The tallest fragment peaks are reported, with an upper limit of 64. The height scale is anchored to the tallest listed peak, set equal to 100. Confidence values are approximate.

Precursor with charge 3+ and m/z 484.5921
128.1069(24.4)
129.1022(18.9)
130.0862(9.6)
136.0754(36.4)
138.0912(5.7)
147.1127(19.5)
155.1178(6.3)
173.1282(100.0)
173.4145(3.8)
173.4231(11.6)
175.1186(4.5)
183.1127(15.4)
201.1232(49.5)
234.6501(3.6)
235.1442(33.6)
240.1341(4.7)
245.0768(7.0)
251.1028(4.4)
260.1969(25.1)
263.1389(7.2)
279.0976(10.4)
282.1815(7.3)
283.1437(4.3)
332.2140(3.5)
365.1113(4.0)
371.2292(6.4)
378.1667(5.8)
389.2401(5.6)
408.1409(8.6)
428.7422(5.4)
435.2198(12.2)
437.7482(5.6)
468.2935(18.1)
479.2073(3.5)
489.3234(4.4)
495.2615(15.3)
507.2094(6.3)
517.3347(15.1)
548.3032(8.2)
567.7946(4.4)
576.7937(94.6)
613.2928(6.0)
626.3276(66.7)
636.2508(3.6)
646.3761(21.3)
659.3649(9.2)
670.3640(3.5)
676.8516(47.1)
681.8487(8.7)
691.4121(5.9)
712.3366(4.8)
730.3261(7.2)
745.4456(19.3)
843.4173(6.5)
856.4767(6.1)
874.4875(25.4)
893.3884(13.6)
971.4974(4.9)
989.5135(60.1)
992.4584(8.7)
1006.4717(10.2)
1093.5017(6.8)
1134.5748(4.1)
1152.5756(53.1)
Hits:
1) VTVYDEVEKEIK (near certain, 99%)
PTMs: none | Elemental formula: C65H106N14O23 | Calculated mass: 1450.7555 Da | Precursor mass error: -0.7 ppm | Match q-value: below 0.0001 | Observed mass: 1450.754 Da | Stretches of unproven order: none
Peak annotations: 129.1022 y1-H2O; 130.0862 y1-NH3; 136.0754 imm(Y); 147.1127 y1; 173.1282 a2; 183.1127 b2-H2O; 201.1232 b2; 235.1442 internal VY-CO; 245.0768 internal DE; 251.1028 internal YD-CO; 260.1969 y2; 263.1389 internal VY; 279.0976 internal YD; 282.1815 b3-H2O; 371.2292 y3-H2O; 378.1667 internal VYD; 389.2401 y3; 408.1409 internal YDE; 428.7422 y7-H2O++; 437.7482 y7++; 495.2615 y8++; 507.2094 internal VYDE; 517.3347 y4; 576.7937 y9++; 626.3276 y10++; 646.3761 y5; 676.8516 y11++; 745.4456 y6; 856.4767 y7-H2O; 874.4875 y7; 971.4974 y8-H2O; 989.5135 y8; 1134.5748 y9-H2O; 1152.5756 y9

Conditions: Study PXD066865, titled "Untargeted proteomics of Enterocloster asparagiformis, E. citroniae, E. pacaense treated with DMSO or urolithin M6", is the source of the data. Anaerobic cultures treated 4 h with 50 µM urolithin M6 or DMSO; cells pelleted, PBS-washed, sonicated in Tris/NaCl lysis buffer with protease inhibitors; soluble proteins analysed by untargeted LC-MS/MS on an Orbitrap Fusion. Sample conditions: material: cell lysate; treatment: vehicle (DMSO); time: 4 h. Proteolysis was carried out with trypsin. Source instrument: Orbitrap Fusion.